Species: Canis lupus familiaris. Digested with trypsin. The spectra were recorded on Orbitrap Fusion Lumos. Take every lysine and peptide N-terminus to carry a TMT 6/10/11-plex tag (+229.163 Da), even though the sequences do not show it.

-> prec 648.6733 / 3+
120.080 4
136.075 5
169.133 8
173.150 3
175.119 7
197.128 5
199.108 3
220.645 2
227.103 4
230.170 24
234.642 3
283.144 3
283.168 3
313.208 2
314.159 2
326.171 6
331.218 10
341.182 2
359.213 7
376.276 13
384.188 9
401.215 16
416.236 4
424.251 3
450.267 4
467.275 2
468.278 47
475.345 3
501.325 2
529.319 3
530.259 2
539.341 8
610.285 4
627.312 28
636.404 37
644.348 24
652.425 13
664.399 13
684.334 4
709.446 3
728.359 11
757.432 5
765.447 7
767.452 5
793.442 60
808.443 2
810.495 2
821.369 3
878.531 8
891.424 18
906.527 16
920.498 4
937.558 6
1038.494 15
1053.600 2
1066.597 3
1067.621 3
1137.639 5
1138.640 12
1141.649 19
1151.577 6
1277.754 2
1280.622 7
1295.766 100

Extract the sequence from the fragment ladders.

Precursor at m/z 648.6733 and 3+, hence neutral mass 1942.998 Da.

y series, reading in from the C-terminus, initial value water plus a proton (19.018):
y1 175.119: +156.101 = R
y3 401.215: +226.096 = a mass that would fit E + P
y4 530.259: +129.044 = E
y5 627.312: +97.053 = P
y6 728.359: +101.047 = T
y7 891.424: +163.065 = Y
y8 1038.494: +147.070 = F
y9 1151.577: +113.083 = L/I
y10 1280.622: +129.045 = E
Last y ion to whole peptide (MH+): 663.38 = an unassigned stretch

b ions, from the N-terminus, starting at a proton (1.007):
b1 331.218: +330.211 = T with the terminal +229.16
b2 468.278: +137.060 = H
b4 664.399: +196.121 = a mass that would fit P + V
b5 793.442: +129.043 = E
b6 906.527: +113.085 = L/I
b7 1053.600: +147.073 = F

These singly charged ions give only part of the sequence: TH[196.121 Da]ELFYTPE[226.096 Da]R. Leu and Ile weigh the same, so both are written L.

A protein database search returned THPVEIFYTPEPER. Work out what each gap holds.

196.121 = PV (calculated 196.121)
226.096 = PE (calculated 226.095)
Total: 1942.999 Da calculated, 1942.998 Da from the precursor.

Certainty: very strong, 99%
Matched peaks: y1 = 175.119; y3 = 401.215; y4 = 530.259; y5 = 627.312; y5^2+ = 314.159; y6 = 728.359; y7 = 891.424; y8 = 1038.494; y9 = 1151.577; y10 = 1280.622; b1 = 331.218; b2 = 468.278; b2^2+ = 234.642; b3^2+ = 283.168; b4 = 664.399; b5 = 793.442; b6 = 906.527; b7 = 1053.600; y3-NH3 = 384.188; y5-NH3 = 610.285; b2-H2O = 450.267; a4 = 636.404; a5 = 765.447; a6 = 878.531; int(PV-CO) = 169.133; int(PV) = 197.128; int(TP) = 199.108; int(PE) = 227.103; int(PVE) = 326.171; Imm-F = 120.080; Imm-Y = 136.075; whole tag = 230.170